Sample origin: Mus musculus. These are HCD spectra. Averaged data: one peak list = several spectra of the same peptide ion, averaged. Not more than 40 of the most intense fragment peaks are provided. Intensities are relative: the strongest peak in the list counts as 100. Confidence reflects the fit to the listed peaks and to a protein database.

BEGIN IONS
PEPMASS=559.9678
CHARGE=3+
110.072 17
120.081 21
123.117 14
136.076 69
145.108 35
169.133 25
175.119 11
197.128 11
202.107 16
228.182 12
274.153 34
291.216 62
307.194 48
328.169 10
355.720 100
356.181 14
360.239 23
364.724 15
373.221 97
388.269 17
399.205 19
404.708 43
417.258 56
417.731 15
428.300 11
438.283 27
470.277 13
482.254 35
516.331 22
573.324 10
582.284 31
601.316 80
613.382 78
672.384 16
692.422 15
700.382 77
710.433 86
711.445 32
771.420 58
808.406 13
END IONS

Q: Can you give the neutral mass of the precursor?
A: Computed: 1676.882 Da. Method: (m/z − 1.00728) × 3.

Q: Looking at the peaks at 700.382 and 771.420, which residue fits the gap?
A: The residue matching the gap of 71.038 is alanine (A), residue mass 71.037.

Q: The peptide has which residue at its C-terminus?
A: The residue is lysine (K).

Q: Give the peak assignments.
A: {"291.216": "y1 +K[iTRAQ4plex]", "356.181": "y5(2+)", "808.406": "y6 +P", "404.708": "y6(2+)", "274.153": "b1 +[iTRAQ4plex]-E", "373.221": "b2 +V", "470.277": "b3 +P", "601.316": "b4 +M", "700.382": "b5 +V", "771.420": "b6 +A", "360.239": "y2-98", "417.258": "y3-98", "516.331": "y4-98", "613.382": "y5-98", "307.194": "y5-98(2+)", "710.433": "y6-98", "355.720": "y6-98(2+)", "573.324": "a4", "672.384": "a5", "169.133": "internal VP-28", "197.128": "internal VP", "328.169": "internal VPM", "399.205": "internal PMVA", "145.108": "tag ion", "711.445": "y6-98 M+1"}

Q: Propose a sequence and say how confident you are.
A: [iTRAQ4plex]-EVPMVAVPPVGS[Phospho]K[iTRAQ4plex] (0.99)

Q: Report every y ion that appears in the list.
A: y1, y5 and y6.

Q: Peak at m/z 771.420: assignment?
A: The m/z 771.420 peak is b6, meaning the first 6 residues (EVPMVA), charge 1+.

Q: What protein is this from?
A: Ribosome-binding protein 1 (Rrbp1, Q99PL5), residues 176 to 188.